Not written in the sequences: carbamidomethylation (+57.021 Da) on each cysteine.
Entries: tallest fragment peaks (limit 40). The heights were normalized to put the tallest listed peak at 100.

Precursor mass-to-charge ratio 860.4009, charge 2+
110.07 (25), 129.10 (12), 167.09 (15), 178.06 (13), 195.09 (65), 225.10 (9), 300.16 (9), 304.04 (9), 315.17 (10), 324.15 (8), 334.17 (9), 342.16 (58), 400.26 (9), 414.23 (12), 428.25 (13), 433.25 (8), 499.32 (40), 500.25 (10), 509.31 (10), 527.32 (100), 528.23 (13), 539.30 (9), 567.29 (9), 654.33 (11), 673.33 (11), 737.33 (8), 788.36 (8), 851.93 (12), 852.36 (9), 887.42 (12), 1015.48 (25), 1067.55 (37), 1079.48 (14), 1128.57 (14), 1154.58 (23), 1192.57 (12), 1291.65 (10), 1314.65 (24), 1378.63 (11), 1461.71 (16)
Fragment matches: y6 = 737.33; y7 +D = 852.36; y9 +QV = 1079.48; y10 +I = 1192.57; y11 +W = 1378.63; b2 +GH = 195.09; b3 +F = 342.16; b4 +W = 528.23; y6-64 = 673.33; y7-64 = 788.36; y9-64 = 1015.48; y10-64 = 1128.57; y11-64 = 1314.65; y12-64 = 1461.71; b3-18 = 324.15; a2 = 167.09; immonium H = 110.07
What it could be:
1) GHFWIQVDQM(ox)DTAR - 0.90
Calculated mass: 1718.7835 Da
Explained intensity: 46%
Bond coverage: 6 of 13
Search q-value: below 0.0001
Neutral mass: 1718.787 Da
Residues whose order the peaks leave open: G1-H2, Q6-V7, Q9-R14

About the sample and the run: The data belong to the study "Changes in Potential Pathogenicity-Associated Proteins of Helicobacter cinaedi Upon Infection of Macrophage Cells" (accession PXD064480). Biological source: Helicobacter cinaedi CCUG 18818 = ATCC BAA-847. Sample details: strain: ATCC BAA-847. The digesting enzyme was trypsin. For these measurements the instrument was Q Exactive HF.